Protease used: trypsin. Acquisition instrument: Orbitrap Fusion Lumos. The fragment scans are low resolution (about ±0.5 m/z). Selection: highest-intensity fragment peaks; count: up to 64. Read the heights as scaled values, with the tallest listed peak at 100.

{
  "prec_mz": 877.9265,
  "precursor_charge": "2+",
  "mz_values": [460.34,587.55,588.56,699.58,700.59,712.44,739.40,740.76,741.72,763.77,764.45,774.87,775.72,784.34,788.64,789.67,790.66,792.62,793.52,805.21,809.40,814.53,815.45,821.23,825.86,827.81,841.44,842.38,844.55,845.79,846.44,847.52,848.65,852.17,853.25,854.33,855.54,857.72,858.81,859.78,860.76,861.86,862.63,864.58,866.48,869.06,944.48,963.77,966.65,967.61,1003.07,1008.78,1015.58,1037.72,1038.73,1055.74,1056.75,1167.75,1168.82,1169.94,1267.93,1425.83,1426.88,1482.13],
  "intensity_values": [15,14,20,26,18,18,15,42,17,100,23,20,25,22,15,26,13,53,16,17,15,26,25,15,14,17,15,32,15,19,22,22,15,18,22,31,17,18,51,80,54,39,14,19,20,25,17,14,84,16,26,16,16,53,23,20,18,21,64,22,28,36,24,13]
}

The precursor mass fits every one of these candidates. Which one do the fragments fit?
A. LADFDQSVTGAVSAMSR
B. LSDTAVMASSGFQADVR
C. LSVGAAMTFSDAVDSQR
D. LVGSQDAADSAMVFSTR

Option B: LSDTAVMASSGFQADVR. b and y ions with a match: 1 for A, 13 for B, 3 for C and 6 for D.

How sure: confident, 99%
Peak assignments: 460.34 -> y4 or a5; 587.55 -> b6; 588.56 -> y5; 789.67 -> b8; 790.66 -> b8 isotope; 792.62 -> y7; 793.52 -> y7 isotope; 869.06 -> prec-H2O++; 963.77 -> b10; 966.65 -> y9; 967.61 -> y9 isotope; 1037.72 -> y10; 1038.73 -> y10 isotope; 1167.75 -> b12; 1168.82 -> y11; 1169.94 -> y11 isotope; 1267.93 -> y12